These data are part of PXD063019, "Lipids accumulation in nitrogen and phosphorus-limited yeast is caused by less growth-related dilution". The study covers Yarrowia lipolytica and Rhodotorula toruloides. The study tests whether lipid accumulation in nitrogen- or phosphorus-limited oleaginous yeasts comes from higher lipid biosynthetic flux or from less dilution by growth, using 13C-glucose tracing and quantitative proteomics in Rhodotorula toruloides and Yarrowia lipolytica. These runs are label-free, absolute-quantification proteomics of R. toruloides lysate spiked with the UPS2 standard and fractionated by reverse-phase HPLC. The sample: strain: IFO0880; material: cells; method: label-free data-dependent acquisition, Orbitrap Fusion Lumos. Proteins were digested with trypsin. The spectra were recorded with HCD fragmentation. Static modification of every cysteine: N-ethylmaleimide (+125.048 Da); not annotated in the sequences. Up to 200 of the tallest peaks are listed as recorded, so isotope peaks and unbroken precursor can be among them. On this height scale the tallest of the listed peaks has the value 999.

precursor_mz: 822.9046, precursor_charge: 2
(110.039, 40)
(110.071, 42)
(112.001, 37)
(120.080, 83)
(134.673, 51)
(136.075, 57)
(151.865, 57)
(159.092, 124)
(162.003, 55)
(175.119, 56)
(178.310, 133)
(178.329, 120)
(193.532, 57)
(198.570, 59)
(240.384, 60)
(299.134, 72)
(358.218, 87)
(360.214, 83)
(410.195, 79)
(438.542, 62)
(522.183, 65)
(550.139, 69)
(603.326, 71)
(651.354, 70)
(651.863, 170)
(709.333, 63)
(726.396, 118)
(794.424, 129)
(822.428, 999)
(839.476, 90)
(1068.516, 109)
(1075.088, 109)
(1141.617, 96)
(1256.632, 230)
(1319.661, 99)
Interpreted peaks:
- imm(F), 120.080
- imm(Y), 136.075
- y1, 175.119
- y6, 726.396
- y7, 839.476
- y10, 1141.617
- y11, 1256.632
Peptide call: TGMVDNSTLGYFIAR, probability 0.90
Share of listed intensity explained: 19%
Backbone bonds with an ion: 5 of 14
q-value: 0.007
Order not fixed by the main ion series: T1-V4, N6-T8, G10-A14